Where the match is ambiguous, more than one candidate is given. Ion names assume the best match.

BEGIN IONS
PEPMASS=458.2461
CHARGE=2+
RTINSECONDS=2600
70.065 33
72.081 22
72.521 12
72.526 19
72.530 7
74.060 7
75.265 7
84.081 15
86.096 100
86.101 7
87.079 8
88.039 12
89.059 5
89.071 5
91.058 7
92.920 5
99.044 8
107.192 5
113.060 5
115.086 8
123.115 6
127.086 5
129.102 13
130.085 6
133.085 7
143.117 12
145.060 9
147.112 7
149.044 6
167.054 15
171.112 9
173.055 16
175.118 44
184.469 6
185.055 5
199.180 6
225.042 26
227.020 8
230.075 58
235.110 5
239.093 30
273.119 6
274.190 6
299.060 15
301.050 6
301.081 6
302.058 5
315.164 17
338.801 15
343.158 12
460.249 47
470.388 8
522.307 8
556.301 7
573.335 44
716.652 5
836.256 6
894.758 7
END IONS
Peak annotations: 86.096: imm(L/I), 88.039: a1, 143.117: int(GL-28), 145.060: a2, 171.112: int(GL), 173.055: b2, 175.118: y1, 230.075: b3, 273.119: y2-17, 315.164: a4, 343.158: b4, 460.249: y4, 556.301: y5-17, 573.335: y5
Peptide: DGGLIGIDR
Assignment confidence: 0.99
Lower-ranked matches: none found
PTMs: none | Elemental formula: C38H66N12O14 | Matched intensity: 48% | Backbone bonds with an ion: 5 of 8 | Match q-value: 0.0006 | Taxon: Nitrospira moscoviensis | Observed mass: 914.478 Da | Stretches of unproven order: D1-G2, G6-D8

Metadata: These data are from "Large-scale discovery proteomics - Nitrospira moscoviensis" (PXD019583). Origin (species): Nitrospira moscoviensis. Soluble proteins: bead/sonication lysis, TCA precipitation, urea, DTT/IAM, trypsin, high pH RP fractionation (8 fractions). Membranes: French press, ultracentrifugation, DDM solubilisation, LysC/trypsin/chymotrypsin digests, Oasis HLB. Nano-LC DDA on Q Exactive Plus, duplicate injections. The sample: run type: fraction series; strain: M-1; genome: NZ_CP011801.1; material: cells; medium: NOB mineral salts medium with nitrite; setting: membrane bioreactor, steady state; extract: soluble protein fraction, high pH reversed-phase fractionated; fraction: high pH fraction 2. The proteins had been digested by trypsin.